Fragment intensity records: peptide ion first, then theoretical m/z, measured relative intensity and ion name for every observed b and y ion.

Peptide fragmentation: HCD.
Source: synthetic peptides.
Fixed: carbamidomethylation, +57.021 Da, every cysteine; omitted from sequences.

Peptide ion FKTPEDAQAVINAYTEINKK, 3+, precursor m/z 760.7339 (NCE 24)
  (147.11,3%) = y1+
  (275.21,1%) = y2+
  (276.17,48%) = b2+
  (377.22,31%) = b3+
  (389.25,2%) = y3+
  (448.25,3%) = y7++
  (459.22,2%) = b8++
  (494.74,8%) = b9++
  (502.33,2%) = y4+
  (540.79,5%) = y9++
  (544.27,4%) = b10++
  (597.33,6%) = y10++
  (600.82,3%) = b11++
  (631.38,2%) = y5+
  (646.86,3%) = y11++
  (657.84,2%) = b12++
  (682.38,1%) = y12++
  (693.36,4%) = b13++
  (718.34,2%) = b6+
  (732.43,7%) = y6+
  (746.41,2%) = y13++
  (781.93,6%) = y14++
  (825.41,1%) = b15++
  (839.44,4%) = y15++
  (895.49,10%) = y7+
  (903.97,3%) = y16++
  (946.48,1%) = b17++
  (952.49,100%) = y17++
  (966.53,7%) = y8+
  (988.47,5%) = b9+
  (1003.02,90%) = y18++
  (1003.50,96%) = b18++
  (1080.57,19%) = y9+
  (1087.54,7%) = b10+
  (1193.65,9%) = y10+
  (1200.63,2%) = b11+
  (1292.72,3%) = y11+

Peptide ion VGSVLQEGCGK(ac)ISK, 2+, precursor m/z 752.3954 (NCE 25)
  (147.11,7%) = y1+
  (157.10,4%) = b2+
  (234.14,35%) = y2+
  (244.13,18%) = b3+
  (343.20,19%) = b4+
  (347.23,20%) = y3+
  (456.28,23%) = b5+
  (517.33,4%) = y4+
  (524.76,8%) = y9++
  (574.36,14%) = y5+
  (581.30,20%) = y10++
  (584.34,17%) = b6+
  (630.83,9%) = y11++
  (674.35,12%) = y12++
  (702.86,10%) = y13++
  (713.38,15%) = b7+
  (734.39,16%) = y6+
  (770.40,3%) = b8+
  (791.41,88%) = y7+
  (920.45,86%) = y8+
  (930.43,4%) = b9+
  (1048.51,100%) = y9+
  (1157.56,10%) = b11+
  (1161.59,82%) = y10+
  (1260.66,5%) = y11+
  (1270.65,17%) = b12+
  (1347.69,2%) = y12+
  (1357.68,4%) = b13+
  (1404.72,1%) = y13+

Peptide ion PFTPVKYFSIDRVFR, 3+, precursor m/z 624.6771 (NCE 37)
  (175.12,62%) = y1+
  (245.13,100%) = b2+
  (289.18,32%) = y4++
  (322.19,11%) = y2+
  (346.18,51%) = b3+
  (403.24,5%) = y6++
  (421.26,24%) = y3+
  (446.75,6%) = y7++
  (520.29,11%) = y8++
  (542.30,5%) = b5+
  (577.36,63%) = y4+
  (601.82,41%) = y9++
  (670.39,4%) = b6+
  (692.38,6%) = y5+
  (805.47,4%) = y6+
  (833.46,5%) = b7+
  (892.50,10%) = y7+
  (980.52,6%) = b8+
  (1039.57,12%) = y8+
  (1202.63,13%) = y9+

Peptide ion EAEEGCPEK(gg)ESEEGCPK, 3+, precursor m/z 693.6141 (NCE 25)
  (201.09,9%) = b2+
  (244.17,8%) = y2+
  (330.13,3%) = b3+
  (403.67,3%) = y7++
  (459.17,1%) = b4+
  (461.22,10%) = y4+
  (589.26,13%) = y9++
  (590.26,15%) = y5+
  (653.78,2%) = y10++
  (676.22,4%) = b6+
  (702.31,100%) = y11++
  (719.30,13%) = y6+
  (782.32,15%) = y12++
  (806.33,29%) = y7+
  (810.84,39%) = y13++
  (875.36,24%) = y14++
  (935.38,20%) = y8+
  (939.88,18%) = y15++
  (975.40,2%) = y16++
  (1177.52,2%) = y9+
  (1403.61,4%) = y11+

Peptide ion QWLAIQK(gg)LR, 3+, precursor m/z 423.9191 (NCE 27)
  (175.12,18%) = y1+
  (265.67,4%) = y3++
  (288.20,52%) = y2+
  (315.15,11%) = b2+
  (329.70,10%) = y4++
  (386.25,21%) = y5++
  (421.76,10%) = y6++
  (428.23,19%) = b3+
  (478.31,7%) = y7++
  (499.27,39%) = b4+
  (530.34,100%) = y3+
  (612.35,9%) = b5+
  (658.40,92%) = y4+
  (740.41,3%) = b6+
  (771.48,13%) = y5+
  (842.52,9%) = y6+